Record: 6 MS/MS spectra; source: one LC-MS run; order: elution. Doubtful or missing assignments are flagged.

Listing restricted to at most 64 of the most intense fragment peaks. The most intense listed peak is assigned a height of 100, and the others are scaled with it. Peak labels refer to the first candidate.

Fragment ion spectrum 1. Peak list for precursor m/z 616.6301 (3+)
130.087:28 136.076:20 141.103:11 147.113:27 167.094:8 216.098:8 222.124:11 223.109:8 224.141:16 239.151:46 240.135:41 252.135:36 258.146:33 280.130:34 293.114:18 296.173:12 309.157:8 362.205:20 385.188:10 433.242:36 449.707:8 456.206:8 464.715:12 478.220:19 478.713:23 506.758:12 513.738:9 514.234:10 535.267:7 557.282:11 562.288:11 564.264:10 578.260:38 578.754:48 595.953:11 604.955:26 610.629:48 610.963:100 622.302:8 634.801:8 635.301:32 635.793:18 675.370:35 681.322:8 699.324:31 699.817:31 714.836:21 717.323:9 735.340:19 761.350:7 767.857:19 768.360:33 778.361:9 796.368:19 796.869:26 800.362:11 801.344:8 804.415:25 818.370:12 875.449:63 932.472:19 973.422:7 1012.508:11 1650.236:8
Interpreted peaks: 610.963 (precursor-NH3 3+); 875.449 (y8); 578.754 (b9-NH3 2+); 610.629 (precursor-H2O 3+); 239.151 (b2-H2O); 240.135 (b2-NH3); 578.260 (b9-H2O 2+); 433.242 (y4); 675.370 (y6); 258.146 (y2-NH3); 699.817 (b11-NH3 2+); 699.324 (b11-H2O 2+); 130.087 (y1-NH3); 147.113 (y1); 796.869 (y13 2+ isotope); 804.415 (y7); 478.713 (b7-NH3 2+); 714.836 (y12 2+); 136.076 (Imm-Y); 362.205 (y3); 796.368 (y13 2+); 735.340 (b5); 478.220 (b7-H2O 2+); 506.758 (y9 2+); 818.370 (b6-H2O); 557.282 (y10 2+); 562.288 (y5); 1012.508 (y9); 514.234 (b8-NH3 2+); 717.323 (b5-H2O); 778.361 (b13-H2O 2+); 513.738 (b8-H2O 2+); 634.801 (b10-H2O 2+); 216.098 (SQ internal)
Assignment: QKYE[Carbamidomethyl]ETHAELEASQK
Conf.: 0.35
Lower-ranked matches: QKYEE[Carbamidomethyl]THAELEASQK, probability 0.35
Same sequence; the site is what is uncertain.

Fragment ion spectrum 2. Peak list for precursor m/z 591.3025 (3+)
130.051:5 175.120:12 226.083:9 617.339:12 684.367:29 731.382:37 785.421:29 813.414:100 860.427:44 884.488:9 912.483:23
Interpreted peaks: 813.414 (b7); 860.427 (y6); 731.382 (y5); 785.421 (a7); 684.367 (b6); 912.483 (b8); 175.120 (y1); 617.339 (y4); 884.488 (a8)
Assignment: VRELEGEVENEQK[Carbamidomethyl]R
Conf.: 0.20
Lower-ranked matches: VRELEGEVENE[Carbamidomethyl]QKR, probability 0.20
Same sequence; the site is what is uncertain.

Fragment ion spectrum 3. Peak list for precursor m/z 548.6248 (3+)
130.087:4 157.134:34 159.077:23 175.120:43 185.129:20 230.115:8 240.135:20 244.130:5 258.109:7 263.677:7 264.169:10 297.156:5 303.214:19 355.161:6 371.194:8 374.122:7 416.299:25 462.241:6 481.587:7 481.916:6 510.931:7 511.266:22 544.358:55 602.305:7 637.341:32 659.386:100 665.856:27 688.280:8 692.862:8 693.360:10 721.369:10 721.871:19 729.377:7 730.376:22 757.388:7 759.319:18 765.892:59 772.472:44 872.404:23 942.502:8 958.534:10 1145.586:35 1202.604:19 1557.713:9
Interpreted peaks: 659.386 (y5); 765.892 (y12 2+); 544.358 (y4); 772.472 (y6); 175.120 (y1); 157.134 (a2); 665.856 (y10 2+); 416.299 (y3); 872.404 (b7); 730.376 (y11 2+); 185.129 (b2); 303.214 (y2); 1202.604 (y9); 958.534 (y7); 721.369 (y11-H2O 2+); 264.169 (y4-NH3 2+); 757.388 (y12-NH3 2+); 510.931 (y12 3+); 244.130 (KD internal)
Assignment: IAEKDEE[Carbamidomethyl]IDQLKR
Conf.: 0.45
Lower-ranked matches: IAE[Carbamidomethyl]KDEEIDQLKR, probability 0.20
Same sequence; the site is what is uncertain.

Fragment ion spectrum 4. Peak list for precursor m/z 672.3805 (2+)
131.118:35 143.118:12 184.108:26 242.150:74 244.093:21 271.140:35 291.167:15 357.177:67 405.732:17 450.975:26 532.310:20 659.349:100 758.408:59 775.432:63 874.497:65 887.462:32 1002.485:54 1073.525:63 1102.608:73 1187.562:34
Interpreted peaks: nothing assigned
Assignment: unassigned

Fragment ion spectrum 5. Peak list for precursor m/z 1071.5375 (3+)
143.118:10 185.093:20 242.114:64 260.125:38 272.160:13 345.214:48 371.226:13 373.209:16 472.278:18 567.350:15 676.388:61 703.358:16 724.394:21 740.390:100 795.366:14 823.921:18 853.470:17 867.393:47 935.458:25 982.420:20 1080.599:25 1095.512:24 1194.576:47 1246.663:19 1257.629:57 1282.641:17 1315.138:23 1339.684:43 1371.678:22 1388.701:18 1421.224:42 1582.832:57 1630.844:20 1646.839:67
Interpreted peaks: 740.390 (y6); 1646.839 (y14); 242.114 (b3-H2O); 676.388 (y6-CH4SO); 345.214 (a4); 260.125 (b3); 1080.599 (y10-CH4SO); 185.093 (b2-H2O); 823.921 (y14 2+); 472.278 (b5); 853.470 (y7); 373.209 (b4); 567.350 (b6-H2O); 272.160 (TGI internal)
Assignment: TTGIVLDSGDGVTHNVPIYEGYALPHAIM[Oxidation]R
Conf.: 0.25
Lower-ranked matches: TTGIVLDSGDGVTHNVPIYEGYALP[Oxidation]HAIMR, probability 0.10
Same sequence; the site is what is uncertain.

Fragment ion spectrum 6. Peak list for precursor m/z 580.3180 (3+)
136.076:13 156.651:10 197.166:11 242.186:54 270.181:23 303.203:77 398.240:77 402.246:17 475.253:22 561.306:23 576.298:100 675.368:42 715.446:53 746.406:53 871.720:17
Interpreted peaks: 398.240 (b3); 242.186 (a2); 746.406 (y8); 675.368 (y7); 270.181 (b2); 561.306 (b4); 136.076 (Imm-Y)
Assignment: [Carbamidomethyl]-VIQYFATIAATGDLAK
Conf.: 0.40

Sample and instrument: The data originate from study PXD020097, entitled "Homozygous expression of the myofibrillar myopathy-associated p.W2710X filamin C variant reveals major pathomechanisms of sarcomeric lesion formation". Sample species: Mus musculus. The sample: material: soleus muscle fiber sarcoplasm, laser-microdissected; extract: tryptic digest. Proteolysis was carried out with trypsin. Run on Q Exactive.